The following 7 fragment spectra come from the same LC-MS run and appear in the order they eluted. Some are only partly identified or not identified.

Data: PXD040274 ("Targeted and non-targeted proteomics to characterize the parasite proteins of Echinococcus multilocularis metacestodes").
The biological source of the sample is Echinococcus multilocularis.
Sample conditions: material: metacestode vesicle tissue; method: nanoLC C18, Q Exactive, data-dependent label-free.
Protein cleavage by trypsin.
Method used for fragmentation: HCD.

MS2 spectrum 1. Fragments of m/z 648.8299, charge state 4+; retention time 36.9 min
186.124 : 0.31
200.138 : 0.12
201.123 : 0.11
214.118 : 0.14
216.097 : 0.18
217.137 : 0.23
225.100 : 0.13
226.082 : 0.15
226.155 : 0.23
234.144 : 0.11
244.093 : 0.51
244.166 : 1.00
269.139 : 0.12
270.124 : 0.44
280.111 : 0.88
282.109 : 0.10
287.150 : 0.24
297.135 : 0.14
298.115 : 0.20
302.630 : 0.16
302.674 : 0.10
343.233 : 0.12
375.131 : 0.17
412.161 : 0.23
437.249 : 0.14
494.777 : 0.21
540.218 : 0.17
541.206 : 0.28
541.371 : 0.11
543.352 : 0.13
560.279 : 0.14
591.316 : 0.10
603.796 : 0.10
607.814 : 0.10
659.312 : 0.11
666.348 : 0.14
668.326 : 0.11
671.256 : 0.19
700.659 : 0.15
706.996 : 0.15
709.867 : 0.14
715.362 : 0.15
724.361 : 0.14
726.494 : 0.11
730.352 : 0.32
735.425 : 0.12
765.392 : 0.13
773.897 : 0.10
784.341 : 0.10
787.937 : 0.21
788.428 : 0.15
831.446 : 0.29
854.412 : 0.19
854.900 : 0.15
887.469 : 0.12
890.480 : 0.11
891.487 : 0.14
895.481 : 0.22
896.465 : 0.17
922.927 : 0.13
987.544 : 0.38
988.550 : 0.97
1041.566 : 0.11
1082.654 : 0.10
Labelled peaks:
m/z 244.166: y2 +PK
m/z 343.233: y3 +V
m/z 543.352: y5 +SI
m/z 787.937: y14++
m/z 831.446: y15++ +S
m/z 895.481: y16++ +Q
m/z 226.155: y2-H2O
m/z 297.135: b2-H2O
m/z 298.115: b2-NH3
m/z 412.161: b3-NH3
m/z 540.218: b4-H2O
m/z 541.206: b4-NH3
m/z 671.256: b5-H2O
m/z 784.341: b6-H2O
m/z 854.412: b15-H2O++
m/z 854.900: b15-NH3++
m/z 287.150: a2
m/z 375.131: int NEM
m/z 437.249: int HSIV
Rank 1: QWNEMIQSPGRPVAMWHSIVPK as its M+1 isotope 90%
Calculated monoisotopic mass: 2590.2937 Da | Explained intensity: 33% | Cleavages seen: 6 of 21 | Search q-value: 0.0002 | Order not fixed by the main ion series: Q1-I6, P9-H17, S18-I19, P21-K22

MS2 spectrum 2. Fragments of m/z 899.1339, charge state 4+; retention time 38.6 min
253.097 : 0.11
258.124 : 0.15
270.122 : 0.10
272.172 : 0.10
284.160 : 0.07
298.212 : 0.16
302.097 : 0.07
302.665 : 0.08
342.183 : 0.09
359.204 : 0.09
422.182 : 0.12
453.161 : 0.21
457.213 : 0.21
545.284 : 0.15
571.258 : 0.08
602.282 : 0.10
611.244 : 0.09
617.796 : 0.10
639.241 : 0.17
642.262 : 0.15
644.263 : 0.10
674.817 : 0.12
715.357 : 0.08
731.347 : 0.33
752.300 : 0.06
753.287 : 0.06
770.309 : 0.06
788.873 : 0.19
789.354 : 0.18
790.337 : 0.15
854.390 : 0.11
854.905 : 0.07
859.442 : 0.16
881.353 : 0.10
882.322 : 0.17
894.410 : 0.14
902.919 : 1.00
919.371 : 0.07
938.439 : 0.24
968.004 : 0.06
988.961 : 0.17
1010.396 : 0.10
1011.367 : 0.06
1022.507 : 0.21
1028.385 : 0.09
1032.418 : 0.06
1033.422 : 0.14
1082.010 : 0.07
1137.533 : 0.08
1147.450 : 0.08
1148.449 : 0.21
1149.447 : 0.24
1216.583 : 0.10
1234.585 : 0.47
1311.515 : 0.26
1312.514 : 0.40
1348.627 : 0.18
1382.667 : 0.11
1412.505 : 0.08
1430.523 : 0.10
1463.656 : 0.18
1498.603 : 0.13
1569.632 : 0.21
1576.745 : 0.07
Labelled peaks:
m/z 272.172: y2 +PR
m/z 359.204: y3 +S
m/z 545.284: y4 +W
m/z 731.347: y6 +GE
m/z 859.442: y7 +K
m/z 1022.507: y8 +Y
m/z 1137.533: y9 +D
m/z 1234.585: y10 +P
m/z 617.796: y10++
m/z 1348.627: y11 +N
m/z 674.817: y11++
m/z 1463.656: y12 +D
m/z 1576.745: y13 +I
m/z 788.873: y13++
m/z 854.390: y14++ +M
m/z 902.919: y15++ +P
m/z 602.282: y15+++
m/z 938.439: y16++ +A
m/z 988.961: y17++ +T
m/z 1082.010: y18++ +W
m/z 770.309: b6
m/z 1430.523: b12
m/z 1216.583: y10-H2O
m/z 894.410: y15-NH3++
m/z 453.161: b4-NH3
m/z 639.241: b5-NH3
m/z 752.300: b6-H2O
m/z 753.287: b6-NH3
m/z 882.322: b7-NH3
m/z 1011.367: b8-NH3
m/z 302.097: int DGE
m/z 342.183: int PMI
m/z 457.213: int PMID
m/z 571.258: int PMIDN
Rank 1: QPEDWNEETDGEWTAPMIDNPDYKGEWSPR as its M+1 isotope 99%
Calculated monoisotopic mass: 3591.5161 Da | Explained intensity: 59% | Cleavages seen: 17 of 29 | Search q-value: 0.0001 | Order not fixed by the main ion series: Q1-N6, E7-E12, G25-E26, P29-R30

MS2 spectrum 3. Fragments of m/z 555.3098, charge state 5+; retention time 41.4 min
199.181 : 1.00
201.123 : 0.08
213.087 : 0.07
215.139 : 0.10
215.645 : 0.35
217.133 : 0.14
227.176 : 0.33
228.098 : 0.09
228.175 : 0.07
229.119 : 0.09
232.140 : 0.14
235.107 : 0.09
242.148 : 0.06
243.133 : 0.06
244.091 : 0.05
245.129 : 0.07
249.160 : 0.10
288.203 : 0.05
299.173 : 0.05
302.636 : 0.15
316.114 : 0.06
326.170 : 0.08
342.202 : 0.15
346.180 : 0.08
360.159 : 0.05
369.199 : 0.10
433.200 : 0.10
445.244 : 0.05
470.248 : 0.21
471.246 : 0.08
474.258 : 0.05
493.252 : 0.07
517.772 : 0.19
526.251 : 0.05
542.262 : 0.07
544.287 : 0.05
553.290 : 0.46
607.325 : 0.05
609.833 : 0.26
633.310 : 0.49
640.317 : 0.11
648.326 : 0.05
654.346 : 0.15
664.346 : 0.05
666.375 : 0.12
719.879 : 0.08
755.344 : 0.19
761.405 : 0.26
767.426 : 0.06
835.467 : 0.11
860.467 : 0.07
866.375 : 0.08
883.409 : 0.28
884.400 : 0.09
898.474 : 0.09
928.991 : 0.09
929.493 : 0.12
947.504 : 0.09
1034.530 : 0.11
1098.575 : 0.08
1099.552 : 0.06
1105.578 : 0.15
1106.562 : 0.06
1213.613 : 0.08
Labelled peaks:
m/z 232.140: y2 +GR
m/z 369.199: y3 +H
m/z 470.248: y4 +T
m/z 633.310: y5 +Y
m/z 761.405: y6 +K
m/z 860.467: y7 +V
m/z 947.504: y8 +S
m/z 474.258: y8++
m/z 1034.530: y9 +S
m/z 517.772: y9++
m/z 1105.578: y10 +A
m/z 553.290: y10++
m/z 609.833: y11++ +I
m/z 666.375: y12++ +L
m/z 928.991: y17++
m/z 227.176: b2 +II
m/z 342.202: b3 +D
m/z 929.493: y8-H2O
m/z 544.287: y10-H2O++
m/z 199.181: a2
m/z 201.123: int TV
m/z 213.087: int DP
m/z 215.139: int EL-CO
m/z 217.133: int PF-CO
m/z 229.119: int ID
m/z 243.133: int EL
m/z 245.129: int PF
m/z 316.114: int DAE
m/z 326.170: int IDP
m/z 445.244: int PFTV
m/z 526.251: int PIDAE
Rank 1: IIDPFTVKPIDAELIASSVKYTHGR as its M+2 isotope 99%
Calculated monoisotopic mass: 2769.5065 Da | Explained intensity: 63% | Cleavages seen: 14 of 24 | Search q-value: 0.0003 | Order not fixed by the main ion series: P4-K8, P9-E13, G24-R25

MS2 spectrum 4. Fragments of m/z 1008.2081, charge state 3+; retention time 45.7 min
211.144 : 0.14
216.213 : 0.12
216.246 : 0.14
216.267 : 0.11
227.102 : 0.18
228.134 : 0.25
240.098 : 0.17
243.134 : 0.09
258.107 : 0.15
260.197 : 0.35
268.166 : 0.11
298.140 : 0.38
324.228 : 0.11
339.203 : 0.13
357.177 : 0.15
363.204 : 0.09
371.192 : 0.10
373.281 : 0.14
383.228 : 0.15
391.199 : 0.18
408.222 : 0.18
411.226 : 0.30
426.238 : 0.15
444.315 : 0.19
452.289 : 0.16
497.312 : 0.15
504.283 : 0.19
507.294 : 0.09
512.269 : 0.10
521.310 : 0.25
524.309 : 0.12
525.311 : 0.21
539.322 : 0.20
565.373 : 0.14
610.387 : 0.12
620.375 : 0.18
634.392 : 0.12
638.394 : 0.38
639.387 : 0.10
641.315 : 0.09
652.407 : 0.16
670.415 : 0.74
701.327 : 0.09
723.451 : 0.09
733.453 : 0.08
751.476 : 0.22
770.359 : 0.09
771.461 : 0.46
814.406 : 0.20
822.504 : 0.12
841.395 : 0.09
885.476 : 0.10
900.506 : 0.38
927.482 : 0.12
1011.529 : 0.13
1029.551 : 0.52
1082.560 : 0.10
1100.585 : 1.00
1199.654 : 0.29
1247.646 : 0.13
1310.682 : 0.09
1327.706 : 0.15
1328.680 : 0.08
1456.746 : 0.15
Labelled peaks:
m/z 260.197: y2 +IK
m/z 373.281: y3 +I
m/z 444.315: y4 +A
m/z 670.415: y6 +PE
m/z 771.461: y7 +T
m/z 900.506: y8 +E
m/z 1029.551: y9 +E
m/z 1100.585: y10 +A
m/z 1199.654: y11 +V
m/z 1327.706: y12 +Q
m/z 1456.746: y13 +E
m/z 525.311: b6
m/z 638.394: b7 +I
m/z 751.476: b8 +I
m/z 822.504: b9 +A
m/z 652.407: y6-H2O
m/z 1011.529: y9-H2O
m/z 1082.560: y10-H2O
m/z 1310.682: y12-NH3
m/z 507.294: b6-H2O
m/z 620.375: b7-H2O
m/z 733.453: b8-H2O
m/z 497.312: a6
m/z 211.144: int PI
m/z 227.102: int PE
m/z 228.134: int QV
m/z 240.098: int EQ-H2O
m/z 243.134: int IE
m/z 258.107: int EQ
m/z 268.166: int GPI
m/z 298.140: int PEA
m/z 324.228: int PII
m/z 339.203: int AGPI
m/z 357.177: int EQV
m/z 371.192: int IEQ
m/z 411.226: int PEAI
m/z 524.309: int PEAII
Rank 1: VSAGPIIIASSQGGVN(deam)IEQVAEETPEAIIK as its M+1 isotope 40% or VSAGPIIIASSQGGVNIEQVAEETPEAIIK as its M+2 isotope 35% or VSAGPIIIASSQ(deam)GGVNIEQVAEETPEAIIK as its M+1 isotope 10%
The extra dalton could be deamidation or an isotope peak.

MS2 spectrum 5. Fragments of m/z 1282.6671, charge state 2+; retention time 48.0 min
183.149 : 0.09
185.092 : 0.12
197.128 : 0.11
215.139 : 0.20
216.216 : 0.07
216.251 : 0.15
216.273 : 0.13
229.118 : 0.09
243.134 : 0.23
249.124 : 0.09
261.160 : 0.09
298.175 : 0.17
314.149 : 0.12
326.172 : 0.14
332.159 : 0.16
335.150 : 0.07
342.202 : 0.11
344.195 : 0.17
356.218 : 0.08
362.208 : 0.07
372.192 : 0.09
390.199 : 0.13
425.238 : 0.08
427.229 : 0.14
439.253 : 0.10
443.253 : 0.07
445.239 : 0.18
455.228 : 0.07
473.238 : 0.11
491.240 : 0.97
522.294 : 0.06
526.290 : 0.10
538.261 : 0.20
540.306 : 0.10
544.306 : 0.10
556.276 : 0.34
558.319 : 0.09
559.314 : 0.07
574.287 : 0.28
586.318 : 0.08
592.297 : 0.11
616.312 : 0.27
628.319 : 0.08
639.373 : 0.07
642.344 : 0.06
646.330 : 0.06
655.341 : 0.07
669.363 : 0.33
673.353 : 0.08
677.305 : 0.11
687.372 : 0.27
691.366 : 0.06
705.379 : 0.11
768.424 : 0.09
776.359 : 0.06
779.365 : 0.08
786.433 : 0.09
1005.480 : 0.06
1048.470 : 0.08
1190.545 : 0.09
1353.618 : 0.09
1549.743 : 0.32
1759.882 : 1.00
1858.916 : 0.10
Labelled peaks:
m/z 335.150: y2 +C(cam)R
m/z 491.240: y4 +GV
m/z 677.305: y6 +AD
m/z 776.359: y7 +V
m/z 1005.480: y9 +TQ
m/z 1190.545: y11 +NA
m/z 1353.618: y12 +Y
m/z 1549.743: y14 +PV
m/z 1759.882: y16 +PI
m/z 1858.916: y17 +V
m/z 243.134: b2 +EL
m/z 390.199: b3 +F
m/z 592.297: b5 +TT
m/z 705.379: b6 +L
m/z 372.192: b3-H2O
m/z 473.238: b4-H2O
m/z 574.287: b5-H2O
m/z 687.372: b6-H2O
m/z 786.433: b7-H2O
m/z 215.139: a2
m/z 362.208: a3
m/z 197.128: int VP
m/z 249.124: int FT
m/z 261.160: int LF
Rank 1: ELFTTLVPIPVYNATQVADGVC(cam)R as its M+1 isotope 99%
Calculated monoisotopic mass: 2562.3152 Da | Explained intensity: 51% | Cleavages seen: 13 of 22 | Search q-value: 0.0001 | Order not fixed by the main ion series: E1-L2, P8-I9, P10-V11, N13-A14, T15-Q16, A18-D19, G20-V21, C22-R23

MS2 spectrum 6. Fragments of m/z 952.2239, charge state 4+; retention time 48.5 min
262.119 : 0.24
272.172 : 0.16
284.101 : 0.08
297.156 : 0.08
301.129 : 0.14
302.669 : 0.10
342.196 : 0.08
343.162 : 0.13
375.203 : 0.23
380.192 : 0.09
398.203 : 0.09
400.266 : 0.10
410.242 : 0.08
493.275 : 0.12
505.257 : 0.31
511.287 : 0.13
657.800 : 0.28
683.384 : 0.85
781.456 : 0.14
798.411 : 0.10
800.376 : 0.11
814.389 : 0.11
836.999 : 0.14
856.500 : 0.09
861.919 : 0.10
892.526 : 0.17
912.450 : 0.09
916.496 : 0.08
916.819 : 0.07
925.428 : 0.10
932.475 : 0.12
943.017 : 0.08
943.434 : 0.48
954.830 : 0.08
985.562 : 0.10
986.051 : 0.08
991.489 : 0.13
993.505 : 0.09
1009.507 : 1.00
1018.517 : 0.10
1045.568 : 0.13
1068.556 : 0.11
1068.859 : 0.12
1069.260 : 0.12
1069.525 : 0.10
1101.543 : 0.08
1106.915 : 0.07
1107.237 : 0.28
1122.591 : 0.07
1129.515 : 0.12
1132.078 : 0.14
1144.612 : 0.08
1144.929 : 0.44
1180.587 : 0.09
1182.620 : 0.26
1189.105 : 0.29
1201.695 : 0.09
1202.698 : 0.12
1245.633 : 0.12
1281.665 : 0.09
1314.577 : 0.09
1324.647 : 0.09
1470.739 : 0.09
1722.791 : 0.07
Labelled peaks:
m/z 272.172: y2 +PR
m/z 400.266: y3 +K
m/z 683.384: y6 +GPE
m/z 342.196: y6++
m/z 798.411: y7 +D
m/z 912.450: y8 +N
m/z 1009.507: y9 +P
m/z 505.257: y9++
m/z 1122.591: y10 +L
m/z 1470.739: y13 +SNF
m/z 861.919: y15++ +HD
m/z 1018.517: y18++ +SLL
m/z 1132.078: y21++ +GAV
m/z 1189.105: y22++ +N
m/z 1245.633: y23++ +L
m/z 1069.525: y29+++
m/z 398.203: b5
m/z 511.287: b6 +L
m/z 814.389: b9 +SSE
m/z 943.434: b10 +E
m/z 1129.515: b11 +W
m/z 991.489: y9-H2O
m/z 1180.587: y22-NH3++
m/z 380.192: b5-H2O
m/z 493.275: b6-H2O
m/z 925.428: b10-H2O
m/z 1101.543: b22-NH3++
m/z 262.119: int NF
m/z 297.156: int PGAA
m/z 301.129: int WN
m/z 375.203: int NFL
m/z 410.242: int PGAAL
Rank 1: TPGAALSSEEWNALNGAVSLLHDSNFLPNDGPEKPR as its M+2 isotope 98%
Calculated monoisotopic mass: 3802.8551 Da | Explained intensity: 59% | Cleavages seen: 19 of 35 | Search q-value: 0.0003 | Order not fixed by the main ion series: T1-A5, S8-E9, N12-A13, G16-V18, S19-L21, H22-D23, S24-F26, G31-E33, P35-R36

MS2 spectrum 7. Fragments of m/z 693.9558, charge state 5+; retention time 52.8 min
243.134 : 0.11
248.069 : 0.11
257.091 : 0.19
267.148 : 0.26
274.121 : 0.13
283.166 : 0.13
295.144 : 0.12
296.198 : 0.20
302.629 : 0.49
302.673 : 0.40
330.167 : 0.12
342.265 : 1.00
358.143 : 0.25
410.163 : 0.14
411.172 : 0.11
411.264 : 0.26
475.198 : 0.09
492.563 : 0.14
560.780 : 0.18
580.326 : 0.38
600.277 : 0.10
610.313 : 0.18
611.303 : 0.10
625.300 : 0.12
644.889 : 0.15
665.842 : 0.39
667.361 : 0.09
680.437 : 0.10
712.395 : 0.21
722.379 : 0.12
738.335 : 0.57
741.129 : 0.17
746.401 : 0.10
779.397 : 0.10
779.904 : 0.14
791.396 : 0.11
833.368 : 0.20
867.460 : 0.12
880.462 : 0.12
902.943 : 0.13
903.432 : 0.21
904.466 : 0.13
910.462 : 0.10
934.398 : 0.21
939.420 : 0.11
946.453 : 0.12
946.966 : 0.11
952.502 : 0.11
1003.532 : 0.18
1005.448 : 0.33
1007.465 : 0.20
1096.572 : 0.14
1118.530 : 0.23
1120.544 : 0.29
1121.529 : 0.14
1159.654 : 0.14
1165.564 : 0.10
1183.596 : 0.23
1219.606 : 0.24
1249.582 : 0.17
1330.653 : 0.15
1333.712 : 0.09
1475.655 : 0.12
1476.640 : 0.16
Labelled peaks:
m/z 833.368: y7
m/z 934.398: y8 +T
m/z 1005.448: y9 +A
m/z 1118.530: y10 +L
m/z 1249.582: y11 +M
m/z 625.300: y11++
m/z 1475.655: y13 +PE
m/z 738.335: y13++
m/z 492.563: y13+++
m/z 330.167: b3 +SEL
m/z 1007.465: b9
m/z 1120.544: b10 +L
m/z 560.780: b10++
m/z 1219.606: b11 +V
m/z 610.313: b11++
m/z 358.143: y6-NH3++
Rank 1: SELSGKFEELVLLSLETLPEMLATTMHDAMK as its M+2 isotope 90%
Calculated monoisotopic mass: 3462.7336 Da | Explained intensity: 29% | Cleavages seen: 10 of 30 | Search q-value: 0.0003 | Order not fixed by the main ion series: S1-L3, S4-E9, L12-L18, P19-E20, T25-K31